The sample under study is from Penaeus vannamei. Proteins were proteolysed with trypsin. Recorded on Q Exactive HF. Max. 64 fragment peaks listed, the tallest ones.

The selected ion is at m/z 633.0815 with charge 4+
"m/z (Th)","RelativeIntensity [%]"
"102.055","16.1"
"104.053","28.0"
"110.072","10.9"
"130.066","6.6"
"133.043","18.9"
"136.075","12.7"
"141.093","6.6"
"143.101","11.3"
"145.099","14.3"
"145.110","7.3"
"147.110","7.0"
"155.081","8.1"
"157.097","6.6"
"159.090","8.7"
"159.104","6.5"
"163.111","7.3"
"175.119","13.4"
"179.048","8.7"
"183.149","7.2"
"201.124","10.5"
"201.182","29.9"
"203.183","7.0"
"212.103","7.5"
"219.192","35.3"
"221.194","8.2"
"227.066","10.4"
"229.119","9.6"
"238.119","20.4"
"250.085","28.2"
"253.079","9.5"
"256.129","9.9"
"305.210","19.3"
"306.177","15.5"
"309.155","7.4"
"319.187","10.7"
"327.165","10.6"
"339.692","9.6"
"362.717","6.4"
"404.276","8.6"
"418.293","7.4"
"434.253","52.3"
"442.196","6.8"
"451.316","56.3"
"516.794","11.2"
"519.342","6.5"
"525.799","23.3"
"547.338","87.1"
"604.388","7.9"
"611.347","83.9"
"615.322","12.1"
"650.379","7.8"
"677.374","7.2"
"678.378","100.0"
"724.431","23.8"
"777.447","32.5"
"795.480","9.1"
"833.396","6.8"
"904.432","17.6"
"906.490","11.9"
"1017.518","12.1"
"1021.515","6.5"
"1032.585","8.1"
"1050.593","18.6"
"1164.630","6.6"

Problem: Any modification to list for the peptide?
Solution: Yes. To be listed: an iTRAQ 8-plex tag on the N-terminus, carbamidomethylation on C17 and an iTRAQ 8-plex tag on K18.

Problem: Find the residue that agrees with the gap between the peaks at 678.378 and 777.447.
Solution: Between the peaks lies a gap of 99.069, matching valine (V), for which the residue mass is 99.068.

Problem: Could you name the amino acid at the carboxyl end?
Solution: That is lysine (K).

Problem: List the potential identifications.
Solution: (itraq8)-EIMVEDGSTVNPGTAIC(cam)K(itraq8)
Match confidence: secure, 99%

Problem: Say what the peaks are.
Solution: 102.055 -> imm E; 104.053 -> imm M; 133.043 -> imm C(cam); 155.081 -> internal-PG; 201.124 -> internal-TV; 212.103 -> internal-NP; 229.119 -> internal-VE; 238.119 -> internal-PGT-H2O; 256.129 -> internal-PGT; 305.210 -> tag ion; 306.177 -> y2++; 327.165 -> internal-PGTA; 362.717 -> y3++; 434.253 -> b1; 451.316 -> y1; 516.794 -> y7-H2O++; 519.342 -> a2; 525.799 -> y7++; 547.338 -> b2; 611.347 -> y2; 650.379 -> a3; 678.378 -> b3; 724.431 -> y3; 777.447 -> b4; 906.490 -> b5; 1021.515 -> b6; 1032.585 -> y7-H2O; 1050.593 -> y7; 1164.630 -> y8